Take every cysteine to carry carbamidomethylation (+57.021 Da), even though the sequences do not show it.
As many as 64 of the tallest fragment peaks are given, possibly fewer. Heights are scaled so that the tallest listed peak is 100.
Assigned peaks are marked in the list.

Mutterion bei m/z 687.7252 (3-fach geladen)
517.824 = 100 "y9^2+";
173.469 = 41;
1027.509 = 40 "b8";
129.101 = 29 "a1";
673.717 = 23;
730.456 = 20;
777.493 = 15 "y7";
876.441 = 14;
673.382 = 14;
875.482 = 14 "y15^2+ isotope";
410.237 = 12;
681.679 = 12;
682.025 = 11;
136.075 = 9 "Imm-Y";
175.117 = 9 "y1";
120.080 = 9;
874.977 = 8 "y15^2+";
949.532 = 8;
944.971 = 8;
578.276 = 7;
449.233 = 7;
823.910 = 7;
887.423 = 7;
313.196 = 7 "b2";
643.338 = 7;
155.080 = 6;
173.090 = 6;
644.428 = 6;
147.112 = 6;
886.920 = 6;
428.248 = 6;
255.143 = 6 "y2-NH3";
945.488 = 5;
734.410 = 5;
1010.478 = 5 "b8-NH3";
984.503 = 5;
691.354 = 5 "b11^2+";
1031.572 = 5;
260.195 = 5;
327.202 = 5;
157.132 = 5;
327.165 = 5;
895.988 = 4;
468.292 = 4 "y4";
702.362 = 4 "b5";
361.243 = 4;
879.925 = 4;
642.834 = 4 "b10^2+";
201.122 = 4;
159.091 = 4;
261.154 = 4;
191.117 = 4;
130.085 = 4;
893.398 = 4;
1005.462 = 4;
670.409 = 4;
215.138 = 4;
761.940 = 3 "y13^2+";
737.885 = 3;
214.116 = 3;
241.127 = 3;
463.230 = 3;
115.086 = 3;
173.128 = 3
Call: (carb)-LRPEYPIDTRPVIPVPR
Match confidence: 0.80

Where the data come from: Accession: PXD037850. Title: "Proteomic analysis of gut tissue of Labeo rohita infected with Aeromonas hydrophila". The sample derives from Labeo rohita. Sample details: material: intestine tissue; treatment: vehicle (PBS injection); time: 48 hours post infection. enzyme=trypsin. Acquired on Orbitrap Fusion with HCD.